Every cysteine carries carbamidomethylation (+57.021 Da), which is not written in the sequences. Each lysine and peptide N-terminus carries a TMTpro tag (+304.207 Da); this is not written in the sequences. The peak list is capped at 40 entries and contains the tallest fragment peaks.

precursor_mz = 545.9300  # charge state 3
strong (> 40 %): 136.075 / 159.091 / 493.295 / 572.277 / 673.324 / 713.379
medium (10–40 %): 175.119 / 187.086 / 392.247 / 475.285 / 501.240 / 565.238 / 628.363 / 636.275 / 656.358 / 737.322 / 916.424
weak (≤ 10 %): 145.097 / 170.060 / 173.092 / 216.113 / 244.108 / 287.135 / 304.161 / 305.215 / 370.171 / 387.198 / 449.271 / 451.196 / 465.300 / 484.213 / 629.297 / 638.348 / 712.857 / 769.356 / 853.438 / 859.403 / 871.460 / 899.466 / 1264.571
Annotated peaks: {"y1+ +R": 175.119, "y2+ +E": 304.161, "y3+ +M[+15.9949]": 451.196, "y4+ +N": 565.238, "y5+ +A": 636.275, "y6+ +T": 737.322, "b1+ +S": 392.247, "b2+ +T": 493.295, "b3+ +Y": 656.358, "b4+ +G": 713.379, "b5+ +W": 899.466, "y2-NH3+": 287.135, "y3-CH4SO+": 387.198, "y4-CH4SO+": 501.240, "y5-CH4SO+": 572.277, "y6-CH4SO+": 673.324, "y7-CH4SO+": 859.403, "y8-CH4SO+": 916.424, "b2-H2O+": 475.285, "b3-H2O+": 638.348, "a2+": 465.300, "a3+": 628.363, "a5+": 871.460, "int TA-CO": 145.097, "int TA": 173.092, "int GW-CO": 216.113, "int GW": 244.108, "Imm-Y": 136.075, "Imm-W": 159.091, "intact tag": 305.215}
Match: STYGWTANM[+15.9949]ER
Confidence: near certain, 99%
Chemical formula: C64[13C]7H107N17[15N]2O23S | Theoretical neutral mass: 1634.7683 Da | Mass error: -0.1 ppm | Share of listed intensity explained: 92% | Precursor neutral mass: 1634.768 Da | Order not shown by the fragments: none

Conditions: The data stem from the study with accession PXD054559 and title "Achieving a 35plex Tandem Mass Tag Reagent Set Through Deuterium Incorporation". Origin (species): Homo sapiens. Experimental condition: material: cells. Digestion protease: trypsin. Frag. method: HCD.